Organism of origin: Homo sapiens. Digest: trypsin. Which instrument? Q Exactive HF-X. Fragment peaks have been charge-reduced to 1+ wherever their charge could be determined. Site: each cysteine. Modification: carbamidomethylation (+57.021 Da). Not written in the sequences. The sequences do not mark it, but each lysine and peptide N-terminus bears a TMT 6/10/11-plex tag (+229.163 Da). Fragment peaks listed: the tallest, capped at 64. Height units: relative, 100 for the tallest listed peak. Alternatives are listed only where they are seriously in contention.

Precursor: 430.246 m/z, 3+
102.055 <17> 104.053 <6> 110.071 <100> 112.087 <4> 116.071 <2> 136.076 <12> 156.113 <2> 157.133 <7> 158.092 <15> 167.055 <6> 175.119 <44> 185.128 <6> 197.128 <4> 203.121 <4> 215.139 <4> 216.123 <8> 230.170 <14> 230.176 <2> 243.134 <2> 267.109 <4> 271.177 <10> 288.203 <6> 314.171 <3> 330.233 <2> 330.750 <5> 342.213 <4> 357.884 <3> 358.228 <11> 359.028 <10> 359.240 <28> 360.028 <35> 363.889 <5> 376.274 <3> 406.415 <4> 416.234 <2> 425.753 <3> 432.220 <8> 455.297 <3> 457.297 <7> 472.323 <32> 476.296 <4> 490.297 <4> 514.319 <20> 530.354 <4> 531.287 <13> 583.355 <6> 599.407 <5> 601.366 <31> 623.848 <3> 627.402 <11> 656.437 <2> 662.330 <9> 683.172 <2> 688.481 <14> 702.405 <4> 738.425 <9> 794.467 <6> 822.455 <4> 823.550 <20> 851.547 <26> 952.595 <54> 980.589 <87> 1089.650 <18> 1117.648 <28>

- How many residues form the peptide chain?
  A total of 9 residues.

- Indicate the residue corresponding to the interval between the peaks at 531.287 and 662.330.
  The difference is 131.043, which corresponds to methionine (M), residue mass 131.040.

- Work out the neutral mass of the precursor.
  A neutral mass of 1287.716 Da follows from (m/z − 1.00728) × 3.

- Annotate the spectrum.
  y1 at 175.12 | y3 at 432.22 | y4 at 531.29 | y5 at 662.33 | b1 at 358.23 | b2 at 457.30 | b3 at 514.32 | b4 at 627.40 | y1-NH3 at 158.09 | a1 at 330.23 | a4 at 599.41 | Imm-E at 102.06 | Imm-M at 104.05 | Imm-R-NH3 at 112.09 | cleaved tag at 230.17

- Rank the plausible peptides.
  QVGLMVQER
Reliability: 99%
Also possible: none

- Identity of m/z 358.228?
  The peak at m/z 358.228 comes from b1, that is, the first residue (Q), charge 1+.

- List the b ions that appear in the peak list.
  b1, b2, b3 and b4.

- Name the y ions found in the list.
  y1, y3, y4 and y5.